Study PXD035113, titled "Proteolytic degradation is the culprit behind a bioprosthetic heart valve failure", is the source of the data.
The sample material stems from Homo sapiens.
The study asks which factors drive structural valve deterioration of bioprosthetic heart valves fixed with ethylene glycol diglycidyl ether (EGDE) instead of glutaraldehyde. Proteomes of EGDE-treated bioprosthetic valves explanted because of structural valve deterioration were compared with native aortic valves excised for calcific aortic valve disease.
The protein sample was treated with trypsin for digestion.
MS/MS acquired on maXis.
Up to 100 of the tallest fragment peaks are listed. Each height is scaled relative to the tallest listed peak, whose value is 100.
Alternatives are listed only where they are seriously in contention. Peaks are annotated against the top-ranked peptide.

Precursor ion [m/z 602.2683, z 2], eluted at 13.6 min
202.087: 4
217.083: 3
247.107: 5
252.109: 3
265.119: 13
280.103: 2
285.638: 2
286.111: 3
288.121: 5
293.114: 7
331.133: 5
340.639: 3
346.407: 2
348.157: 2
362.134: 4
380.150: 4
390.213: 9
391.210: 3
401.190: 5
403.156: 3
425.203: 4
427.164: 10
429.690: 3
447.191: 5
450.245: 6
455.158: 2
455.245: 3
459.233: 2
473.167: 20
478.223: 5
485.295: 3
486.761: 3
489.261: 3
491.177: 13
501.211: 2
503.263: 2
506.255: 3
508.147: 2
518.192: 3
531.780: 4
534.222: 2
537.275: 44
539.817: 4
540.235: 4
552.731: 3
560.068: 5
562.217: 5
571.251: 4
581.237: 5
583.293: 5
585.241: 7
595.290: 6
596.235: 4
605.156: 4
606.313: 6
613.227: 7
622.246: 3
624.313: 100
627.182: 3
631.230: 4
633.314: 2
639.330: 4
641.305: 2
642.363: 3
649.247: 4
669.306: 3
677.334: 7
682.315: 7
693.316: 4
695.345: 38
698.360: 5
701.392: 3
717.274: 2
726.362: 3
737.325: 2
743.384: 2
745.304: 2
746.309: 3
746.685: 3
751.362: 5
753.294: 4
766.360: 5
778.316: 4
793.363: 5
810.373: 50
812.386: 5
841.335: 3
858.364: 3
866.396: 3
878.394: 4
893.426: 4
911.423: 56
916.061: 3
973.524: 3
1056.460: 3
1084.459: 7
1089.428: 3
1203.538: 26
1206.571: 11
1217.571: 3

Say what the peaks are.
390.21 -> y3+ +TNR, 537.28 -> y4+ +F, 624.31 -> y5+ +S, 695.35 -> y6+ +A, 810.37 -> y7+ +D, 911.42 -> y8+ +T, 293.11 -> b2+ +EY, 677.33 -> y6-H2O+, 793.36 -> y7-NH3+, 893.43 -> y8-H2O+, 1056.46 -> y9-H2O+, 491.18 -> b4-H2O+, 562.22 -> b5-H2O+, 649.25 -> b6-H2O+, 265.12 -> a2+, 217.08 -> internal-TD, 288.12 -> internal-TDA

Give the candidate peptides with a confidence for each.
EYTDASFTNR 0.99

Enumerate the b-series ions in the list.
b2.

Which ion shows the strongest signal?
That's y5+ at m/z 624.313, in other words the last 5 residues (SFTNR), charge 1+.

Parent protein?
Ceruloplasmin (CP, P00450), residues 427 to 436.